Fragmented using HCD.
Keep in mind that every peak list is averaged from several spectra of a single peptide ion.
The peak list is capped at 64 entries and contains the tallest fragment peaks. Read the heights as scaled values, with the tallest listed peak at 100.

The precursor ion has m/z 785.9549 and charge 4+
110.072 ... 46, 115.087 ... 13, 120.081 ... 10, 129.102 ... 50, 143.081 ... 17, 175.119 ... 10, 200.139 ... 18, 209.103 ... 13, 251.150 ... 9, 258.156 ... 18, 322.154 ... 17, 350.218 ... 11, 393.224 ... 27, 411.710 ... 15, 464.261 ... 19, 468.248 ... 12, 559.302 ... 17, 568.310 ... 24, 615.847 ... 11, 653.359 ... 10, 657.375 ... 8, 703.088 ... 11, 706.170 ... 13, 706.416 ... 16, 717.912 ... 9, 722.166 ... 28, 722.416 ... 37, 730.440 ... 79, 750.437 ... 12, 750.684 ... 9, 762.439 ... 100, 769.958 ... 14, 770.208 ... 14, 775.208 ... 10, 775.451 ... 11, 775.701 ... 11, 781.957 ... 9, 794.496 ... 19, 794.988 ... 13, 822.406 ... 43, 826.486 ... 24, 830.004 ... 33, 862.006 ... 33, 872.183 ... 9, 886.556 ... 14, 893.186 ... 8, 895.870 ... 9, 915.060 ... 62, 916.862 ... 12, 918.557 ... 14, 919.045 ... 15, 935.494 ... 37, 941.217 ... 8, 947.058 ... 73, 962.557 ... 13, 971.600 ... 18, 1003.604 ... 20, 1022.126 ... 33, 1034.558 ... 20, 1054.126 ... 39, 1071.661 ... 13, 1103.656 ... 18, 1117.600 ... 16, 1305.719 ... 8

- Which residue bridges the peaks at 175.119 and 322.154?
  Spacing 147.035 -> methionine (M) with oxidation, residue mass 147.035.

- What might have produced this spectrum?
  [Carbamyl]-VLHATQELVTLGLAKPILIGRPNVIEM[Oxidation]R (0.99)

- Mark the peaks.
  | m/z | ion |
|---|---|
| 762.439 | y13++ |
| 730.440 | y13-CH4SO++ |
| 947.058 | y17++ |
| 915.060 | y17-CH4SO++ |
| 110.072 | Imm-H |
| 822.406 | b7 |
| 1054.126 | y19++ |
| 935.494 | b8 |
| 722.416 | y26++++ isotope |
| 1022.126 | y19-CH4SO++ |
| 830.004 | y15-CH4SO++ |
| 862.006 | y15++ |
| 722.166 | y26++++ |
| 393.224 | b3 |
| 826.486 | y14++ |
| 568.310 | b10++ |
| 1003.604 | y18++ |
| 1034.558 | b9 |
| 464.261 | b4 |
| 794.496 | y14-CH4SO++ |
| 1103.656 | y20++ |
| 258.156 | y2-CH4SO |
| 971.600 | y18-CH4SO++ |
| 200.139 | int. AK |
| 322.154 | y2 |
| 143.081 | b1 |
| 559.302 | b10-H2O++ |
| 1117.600 | b10-H2O |
| 411.710 | b7++ |
| 919.045 | y16++ isotope |
| 769.958 | p-CH4SO++++ |
| 918.557 | y16++ |
| 770.208 | p-CH4SO++++ isotope |
| 886.556 | y16-CH4SO++ |
| 115.087 | a1 |
| 794.988 | y14-CH4SO++ isotope |
| 962.557 | y26+++ |
| 1071.661 | y20-CH4SO++ |
| 209.103 | int. HA |
| 916.862 | y25+++ |
| 468.248 | b8++ |
| 750.437 | y27++++ |
| 703.088 | y19+++ |
| 615.847 | b11-H2O++ |
| 175.119 | y1 |
| 653.359 | b12++ |
| 251.150 | int. LH |
| 750.684 | y27++++ isotope |
| 1305.719 | b12 |
| 893.186 | y24+++ |
| 657.375 | y11++ |